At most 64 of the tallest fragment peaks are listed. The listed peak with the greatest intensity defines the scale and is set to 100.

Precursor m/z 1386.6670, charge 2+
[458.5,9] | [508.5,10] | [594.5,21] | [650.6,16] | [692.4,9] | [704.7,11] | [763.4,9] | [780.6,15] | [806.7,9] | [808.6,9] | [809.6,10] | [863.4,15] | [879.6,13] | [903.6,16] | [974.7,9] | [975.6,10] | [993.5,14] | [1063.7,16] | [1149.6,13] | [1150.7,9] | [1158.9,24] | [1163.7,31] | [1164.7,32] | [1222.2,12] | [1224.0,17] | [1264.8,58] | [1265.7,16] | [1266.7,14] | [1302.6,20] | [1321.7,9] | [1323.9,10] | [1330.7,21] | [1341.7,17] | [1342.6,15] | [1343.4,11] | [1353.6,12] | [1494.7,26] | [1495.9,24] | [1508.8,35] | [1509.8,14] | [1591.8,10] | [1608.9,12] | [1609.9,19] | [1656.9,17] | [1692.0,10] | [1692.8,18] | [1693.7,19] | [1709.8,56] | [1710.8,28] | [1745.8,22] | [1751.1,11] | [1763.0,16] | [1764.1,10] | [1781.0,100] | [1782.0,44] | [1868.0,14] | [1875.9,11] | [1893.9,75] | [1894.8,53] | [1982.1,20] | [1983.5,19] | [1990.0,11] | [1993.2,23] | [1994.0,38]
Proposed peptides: {"APSAPENLVLATNDDTGLSDSDNITNK": "99%"}
Modifications: none; Elemental formula: C114H186N32O48; Calculated mass: 2771.3097 Da; Intensity explained: 65%; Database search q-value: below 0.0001; Stretches of unproven order: A1-A4, P5-L8, G17-L18, S19-D20, D22-K27
Peak labels:
[458.5,9] [n/a] | [508.5,10] [n/a] | [594.5,21] [n/a] | [650.6,16] [n/a] | [692.4,9] [n/a] | [704.7,11] [y6] | [763.4,9] [b8-NH3] | [780.6,15] [b8] | [806.7,9] [n/a] | [808.6,9] [n/a] | [809.6,10] [n/a] | [863.4,15] [n/a] | [879.6,13] [b9] | [903.6,16] [n/a] | [974.7,9] [b10-H2O] | [975.6,10] [b10-NH3] | [993.5,14] [y9] | [1063.7,16] [b11] | [1149.6,13] [n/a] | [1150.7,9] [n/a] | [1158.9,24] [n/a] | [1163.7,31] [y11] | [1164.7,32] [b12] | [1222.2,12] [n/a] | [1224.0,17] [y23²⁺] | [1264.8,58] [y12] | [1265.7,16] [y12 13C] | [1266.7,14] [n/a] | [1302.6,20] [n/a] | [1321.7,9] [n/a] | [1323.9,10] [n/a] | [1330.7,21] [n/a] | [1341.7,17] [n/a] | [1342.6,15] [n/a] | [1343.4,11] [n/a] | [1353.6,12] [n/a] | [1494.7,26] [y14] | [1495.9,24] [y14 13C] | [1508.8,35] [b15] | [1509.8,14] [b15 13C] | [1591.8,10] [b16-H2O or y15-NH3] | [1608.9,12] [y15] | [1609.9,19] [b16] | [1656.9,17] [n/a] | [1692.0,10] [n/a] | [1692.8,18] [y16-NH3] | [1693.7,19] [y16-NH3 13C] | [1709.8,56] [y16] | [1710.8,28] [y16 13C] | [1745.8,22] [n/a] | [1751.1,11] [n/a] | [1763.0,16] [b18-NH3 or y17-H2O] | [1764.1,10] [n/a] | [1781.0,100] [y17] | [1782.0,44] [y17 13C] | [1868.0,14] [n/a] | [1875.9,11] [y18-H2O] | [1893.9,75] [y18] | [1894.8,53] [y18 13C] | [1982.1,20] [b20] | [1983.5,19] [n/a] | [1990.0,11] [n/a] | [1993.2,23] [y19] | [1994.0,38] [n/a]

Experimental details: The study's record names Bathymodiolus thermophilus and Bathymodiolus azoricus. The sample: material: gill tissue. Digestion protease: trypsin. Fragment m/z values are accurate only to about 0.5.